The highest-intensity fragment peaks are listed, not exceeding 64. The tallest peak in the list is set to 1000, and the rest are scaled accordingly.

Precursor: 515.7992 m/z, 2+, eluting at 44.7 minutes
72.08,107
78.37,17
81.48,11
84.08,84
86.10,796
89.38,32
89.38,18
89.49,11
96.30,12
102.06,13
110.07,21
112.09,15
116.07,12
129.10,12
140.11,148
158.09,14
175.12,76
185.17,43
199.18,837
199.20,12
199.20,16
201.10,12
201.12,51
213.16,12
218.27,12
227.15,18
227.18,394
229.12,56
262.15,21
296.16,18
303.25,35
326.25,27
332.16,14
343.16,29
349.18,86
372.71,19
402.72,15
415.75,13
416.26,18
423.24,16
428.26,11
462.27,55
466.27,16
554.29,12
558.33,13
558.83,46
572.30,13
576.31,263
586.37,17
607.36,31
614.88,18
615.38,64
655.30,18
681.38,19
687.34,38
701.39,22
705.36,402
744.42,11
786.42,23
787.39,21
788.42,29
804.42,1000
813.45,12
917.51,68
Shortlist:
- LIVENLSSR (prob. 99%)
PTMs: none
Calculated monoisotopic mass: 1029.5819 Da
Precursor mass error: +1.9 ppm
Matched intensity: 83%
Bonds covered: 8 of 8
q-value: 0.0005
Neutral mass: 1029.584 Da
Stretches of unproven order: none
Peaks accounted for:
y7 804.42
a2 199.18
immonium L/I 86.10
y6 705.36
b2 227.18
y5 576.31
immonium V 72.08
y3 349.18
y1 175.12
y8 917.51
VE internal 229.12
y4 462.27
LS internal 201.12
IV-CO internal 185.17
y6-H2O 687.34
VEN internal 343.16
b3 326.25
y7-H2O 786.42
y2 262.15
y7-NH3 787.39
immonium R-NH3 112.09
y7(2+) 402.72
y3-NH3 332.16
y1-NH3 158.09
immonium E 102.06
IV internal 213.16

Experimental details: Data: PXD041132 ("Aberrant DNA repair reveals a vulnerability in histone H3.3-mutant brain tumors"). Species: Homo sapiens. The sample: strain: U2OS; material: cells (histone gel bands from total extract). Peptides were generated by digestion with trypsin. MS/MS on Q Exactive HF, fragmentation by HCD.